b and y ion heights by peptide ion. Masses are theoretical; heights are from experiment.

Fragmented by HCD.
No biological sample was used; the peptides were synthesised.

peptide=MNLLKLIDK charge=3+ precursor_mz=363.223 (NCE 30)
147.113 / 65 = y1
244.658 / 3 = y4++
246.091 / 44 = b2
262.140 / 100 = y2
308.705 / 5 = y5++
359.175 / 16 = b3
365.247 / 23 = y6++
375.224 / 69 = y3
421.789 / 17 = y7++
478.811 / 11 = y8++
488.308 / 77 = y4
616.403 / 66 = y5
729.487 / 60 = y6
842.571 / 5 = y7

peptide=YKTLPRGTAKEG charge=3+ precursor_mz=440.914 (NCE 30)
205.082 / 6 = y2
292.166 / 16 = b2
333.177 / 5 = y3
393.213 / 3 = b3
408.222 / 23 = y8++
459.264 / 1 = b8++
464.764 / 14 = y9++
494.782 / 3 = b9++
515.288 / 100 = y10++
558.830 / 2 = b10++
562.283 / 2 = y6
579.336 / 32 = y11++
815.437 / 21 = y8
928.521 / 2 = y9
988.557 / 1 = b9
1029.569 / 2 = y10

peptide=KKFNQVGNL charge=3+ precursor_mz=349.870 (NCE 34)
129.102 / 100 = b2++
132.102 / 73 = y1
257.197 / 13 = b2
259.658 / 16 = b4++
323.687 / 17 = b5++
373.221 / 6 = b6++
401.732 / 3 = b7++
458.754 / 10 = b8++
518.309 / 12 = b4
646.367 / 35 = b5
745.436 / 5 = b6
802.457 / 9 = b7

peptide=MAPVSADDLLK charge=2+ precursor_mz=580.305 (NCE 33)
147.113 / 12 = y1
203.085 / 13 = b2
260.197 / 6 = y2
300.138 / 4 = b3
373.281 / 6 = y3
430.740 / 1 = y8++
479.266 / 78 = y9++
488.308 / 6 = y4
514.785 / 3 = y10++
603.335 / 5 = y5
674.372 / 9 = y6
761.404 / 100 = y7
860.472 / 30 = y8
957.525 / 30 = y9
1028.562 / 4 = y10

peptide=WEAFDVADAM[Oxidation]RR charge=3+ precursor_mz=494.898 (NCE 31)
175.119 / 8 = y1
275.150 / 21 = y4++
316.129 / 16 = b2
331.220 / 1 = y2
332.663 / 2 = y5++
368.182 / 5 = y6++
387.166 / 3 = b3
417.716 / 36 = y7++
475.230 / 17 = y8++
548.764 / 31 = y9++
584.282 / 100 = y10++
648.804 / 79 = y11++
654.788 / 1 = b11++
664.320 / 2 = y5
735.357 / 1 = y6
748.330 / 1 = b6
834.425 / 1 = y7

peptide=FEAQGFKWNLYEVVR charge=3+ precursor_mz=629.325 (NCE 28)
175.119 / 20 = y1
277.118 / 59 = b2
348.155 / 13 = b3
502.298 / 18 = y4
603.835 / 9 = y9++
611.306 / 19 = b10++
665.362 / 36 = y5
705.880 / 40 = y11++
769.909 / 29 = y12++
778.446 / 20 = y6
805.428 / 100 = y13++
1078.568 / 18 = y8

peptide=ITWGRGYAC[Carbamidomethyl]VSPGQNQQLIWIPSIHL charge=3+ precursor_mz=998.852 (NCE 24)
215.139 / 3 = b2
269.161 / 15 = y2
401.218 / 2 = b3
469.277 / 4 = y4
533.250 / 2 = b9++
566.330 / 100 = y5
626.301 / 3 = b11++
679.414 / 30 = y6
767.367 / 3 = b14++
795.444 / 3 = y13++
834.426 / 6 = b7
865.493 / 38 = y7
872.481 / 51 = y15++
888.418 / 12 = b16++
905.463 / 9 = b8
915.997 / 12 = y16++
952.447 / 21 = b17++
978.577 / 28 = y8
1008.989 / 26 = b18++
1065.531 / 22 = b19++
1091.661 / 11 = y9
1158.571 / 19 = b20++
1164.562 / 24 = b10
1215.113 / 11 = b21++
1219.720 / 5 = y10
1251.594 / 47 = b11
1405.668 / 2 = b13
1461.821 / 5 = y12
1533.727 / 3 = b14
1647.770 / 3 = b15
1743.954 / 2 = y15

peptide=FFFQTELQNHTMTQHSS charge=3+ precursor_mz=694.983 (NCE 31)
106.050 / 3 = y1
295.144 / 100 = b2
330.141 / 48 = y3
559.247 / 15 = y5
642.294 / 9 = y11++
690.288 / 16 = y6
706.815 / 10 = y12++
757.339 / 60 = y13++
791.335 / 19 = y7
813.375 / 27 = b13++
821.368 / 16 = y14++
877.404 / 14 = b14++
894.902 / 44 = y15++
928.394 / 9 = y8
968.436 / 7 = y16++
1042.437 / 13 = y9
1170.496 / 9 = y10
1513.670 / 10 = y13

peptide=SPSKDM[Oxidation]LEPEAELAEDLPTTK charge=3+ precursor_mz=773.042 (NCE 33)
147.113 / 4 = y1
185.092 / 9 = b2
248.160 / 14 = y2
272.124 / 2 = b3
331.644 / 2 = b6++
349.208 / 7 = y3
388.186 / 4 = b7++
400.219 / 3 = b4
446.261 / 100 = y4
452.708 / 8 = b8++
494.271 / 2 = y9++
501.234 / 4 = b9++
515.246 / 5 = b5
559.345 / 32 = y5
565.755 / 8 = b10++
601.274 / 13 = b11++
662.281 / 8 = b6
665.795 / 10 = b12++
674.372 / 20 = y6
707.359 / 9 = y13++
722.337 / 3 = b13++
775.365 / 12 = b7
803.415 / 36 = y7
822.377 / 4 = b15++
874.452 / 60 = y8
904.408 / 45 = b8
987.536 / 24 = y9
1116.578 / 10 = y10
1130.503 / 4 = b10
1187.615 / 11 = y11
1201.541 / 3 = b11
1316.658 / 3 = y12
1330.583 / 8 = b12
1413.711 / 10 = y13

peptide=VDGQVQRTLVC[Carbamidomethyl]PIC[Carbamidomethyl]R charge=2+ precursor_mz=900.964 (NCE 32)
175.119 / 9 = y1
215.103 / 2 = b2
272.124 / 1 = b3
335.150 / 1 = y2
400.183 / 4 = b4
499.251 / 2 = b5
545.286 / 6 = y4
651.842 / 1 = y10++
705.317 / 6 = y5
783.411 / 2 = b7
793.916 / 100 = y13++
804.385 / 5 = y6
917.470 / 3 = y7
1018.517 / 6 = y8
1096.611 / 5 = b10
1256.642 / 5 = b11
1466.778 / 2 = b13